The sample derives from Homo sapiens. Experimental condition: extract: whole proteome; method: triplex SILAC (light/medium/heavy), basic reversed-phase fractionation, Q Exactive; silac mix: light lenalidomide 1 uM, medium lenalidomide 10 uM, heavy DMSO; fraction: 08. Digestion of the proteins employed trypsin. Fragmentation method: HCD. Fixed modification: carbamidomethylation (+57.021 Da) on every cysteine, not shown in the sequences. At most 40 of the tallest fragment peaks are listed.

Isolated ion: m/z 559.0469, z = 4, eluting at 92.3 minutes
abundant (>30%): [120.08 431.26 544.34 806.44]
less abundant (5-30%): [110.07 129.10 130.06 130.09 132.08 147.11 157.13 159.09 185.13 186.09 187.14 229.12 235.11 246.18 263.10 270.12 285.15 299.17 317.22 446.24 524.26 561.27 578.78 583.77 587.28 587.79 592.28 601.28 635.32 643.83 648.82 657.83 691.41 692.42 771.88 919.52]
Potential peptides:
1. WTVHGKEDFTLLDFINAVK (very strong, 99%)
Modified residues: none | Chemical formula: C105H157N25O29 | Mass error: +0.3 ppm | Backbone bonds with an ion: 10 of 18 | Protein: Ubiquitin-like modifier-activating enzyme 6 (UBA6, A0AVT1) | Protein positions: 958-976 | Organism: Homo sapiens | Precursor neutral mass: 2232.158 Da | Order not fixed by the main ion series: W1-H4, G5-T10
Marked peaks: y1 at 147.11 | y2 at 246.18 | y3 at 317.22 | y4 at 431.26 | y5 at 544.34 | y6 at 691.41 | y7 at 806.44 | y8 at 919.52 | b4 at 524.26 | b10++ at 601.28 | b11++ at 657.83 | b13++ at 771.88 | y1-H2O at 129.10 | y1-NH3 at 130.09 | b2-H2O at 270.12 | b10-H2O++ at 592.28 | b11-H2O++ at 648.82 | internal-NA at 186.09 | internal-LD at 229.12 | internal-DF-CO at 235.11 | internal-DF at 263.10 | internal-NAV at 285.15 | internal-INA at 299.17 | internal-FINA at 446.24 | imm(H) at 110.07 | imm(F) at 120.08 | imm(W) at 159.09